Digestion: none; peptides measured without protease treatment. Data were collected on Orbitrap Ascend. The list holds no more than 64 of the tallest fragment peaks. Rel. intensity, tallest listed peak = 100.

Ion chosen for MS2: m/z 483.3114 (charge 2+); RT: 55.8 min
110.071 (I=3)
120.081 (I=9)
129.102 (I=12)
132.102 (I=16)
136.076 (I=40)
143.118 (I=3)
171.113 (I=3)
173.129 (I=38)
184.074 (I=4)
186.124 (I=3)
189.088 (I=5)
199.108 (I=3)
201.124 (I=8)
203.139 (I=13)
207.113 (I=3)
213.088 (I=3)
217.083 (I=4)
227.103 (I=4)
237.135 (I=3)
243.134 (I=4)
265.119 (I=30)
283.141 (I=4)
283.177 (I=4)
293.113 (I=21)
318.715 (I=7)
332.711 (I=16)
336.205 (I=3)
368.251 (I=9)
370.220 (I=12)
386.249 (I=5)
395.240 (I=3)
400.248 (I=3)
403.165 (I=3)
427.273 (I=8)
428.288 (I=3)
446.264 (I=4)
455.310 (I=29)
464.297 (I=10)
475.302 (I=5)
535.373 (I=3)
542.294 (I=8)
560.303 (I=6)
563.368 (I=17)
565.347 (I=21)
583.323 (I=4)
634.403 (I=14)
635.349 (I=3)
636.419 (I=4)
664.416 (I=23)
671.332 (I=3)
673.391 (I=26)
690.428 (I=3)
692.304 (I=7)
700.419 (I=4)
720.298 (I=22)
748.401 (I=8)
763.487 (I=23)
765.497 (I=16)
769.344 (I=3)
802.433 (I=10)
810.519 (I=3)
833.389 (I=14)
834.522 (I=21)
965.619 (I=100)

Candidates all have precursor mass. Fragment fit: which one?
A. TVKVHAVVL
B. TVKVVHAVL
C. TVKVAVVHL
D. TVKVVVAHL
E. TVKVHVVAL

E - TVKVHVVAL. Matched fragment ions of the b and y series: 7 for A, 7 for B, 5 for C, 5 for D and 11 for E.

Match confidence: 0.99
Identified fragments: 965.619 = parent; 173.129 = a2; 763.487 = b7; 664.416 = b6; 834.522 = b8; 565.347 = b5; 765.497 = y7; 332.711 = b6++; 132.102 = y1; 203.139 = y2; 464.297 = int(VKVH); 201.124 = b2; 636.419 = a6; 283.177 = b5++; 336.205 = int(VHV); 110.071 = Imm-H; 428.288 = b4